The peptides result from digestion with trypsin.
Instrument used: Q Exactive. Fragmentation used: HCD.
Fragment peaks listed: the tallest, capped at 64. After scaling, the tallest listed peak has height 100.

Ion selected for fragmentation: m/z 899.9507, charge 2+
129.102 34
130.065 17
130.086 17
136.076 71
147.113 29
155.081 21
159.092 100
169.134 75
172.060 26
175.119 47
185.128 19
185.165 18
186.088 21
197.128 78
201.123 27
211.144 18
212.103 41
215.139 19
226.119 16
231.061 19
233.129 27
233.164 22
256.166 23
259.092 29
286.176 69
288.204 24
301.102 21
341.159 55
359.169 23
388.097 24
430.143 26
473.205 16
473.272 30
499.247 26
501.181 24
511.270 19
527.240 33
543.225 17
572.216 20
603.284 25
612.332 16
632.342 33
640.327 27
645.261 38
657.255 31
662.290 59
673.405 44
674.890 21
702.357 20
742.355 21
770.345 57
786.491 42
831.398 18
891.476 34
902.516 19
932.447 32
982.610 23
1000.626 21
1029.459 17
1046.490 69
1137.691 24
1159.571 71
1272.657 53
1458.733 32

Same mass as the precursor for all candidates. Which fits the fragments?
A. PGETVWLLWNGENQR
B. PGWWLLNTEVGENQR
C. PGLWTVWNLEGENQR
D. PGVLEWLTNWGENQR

B, PGWWLLNTEVGENQR. Compare the matched b and y ions: 3 for A, 13 for B, 3 for C and 3 for D.

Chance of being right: 99%
Explained peaks: 175.119 is y1; 603.284 is y5; 702.357 is y6; 831.398 is y7; 932.447 is y8; 1046.490 is y9; 1159.571 is y10; 1272.657 is y11; 1458.733 is y12; 155.081 is b2; 341.159 is b3; 527.240 is b4; 640.327 is b5; 1029.459 is y9-NH3; 499.247 is a4; 612.332 is a5; 159.092 is immonium W